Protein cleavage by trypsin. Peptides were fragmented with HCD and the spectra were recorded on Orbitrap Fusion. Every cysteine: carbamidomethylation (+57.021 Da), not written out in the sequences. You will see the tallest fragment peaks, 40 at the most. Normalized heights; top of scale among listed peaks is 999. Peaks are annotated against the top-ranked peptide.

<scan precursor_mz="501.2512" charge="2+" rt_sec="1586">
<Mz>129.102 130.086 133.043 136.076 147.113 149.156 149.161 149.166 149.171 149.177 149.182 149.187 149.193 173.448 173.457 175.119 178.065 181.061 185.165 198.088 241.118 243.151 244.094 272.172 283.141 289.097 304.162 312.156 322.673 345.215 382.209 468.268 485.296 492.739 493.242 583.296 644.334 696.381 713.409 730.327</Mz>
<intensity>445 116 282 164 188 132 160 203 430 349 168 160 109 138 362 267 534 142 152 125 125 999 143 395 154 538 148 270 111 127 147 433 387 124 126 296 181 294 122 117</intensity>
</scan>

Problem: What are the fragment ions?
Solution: {"175.12": "y1", "272.17": "y2", "485.30": "y4", "243.15": "y4++", "713.41": "y6", "289.10": "b2", "730.33": "b6", "468.27": "y4-NH3", "583.30": "y5-NH3", "696.38": "y6-NH3", "133.04": "a1", "492.74": "parent-NH3++", "493.24": "parent-NH3++ isotope"}

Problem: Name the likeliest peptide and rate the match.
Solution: CQLDGRPR, probability 99%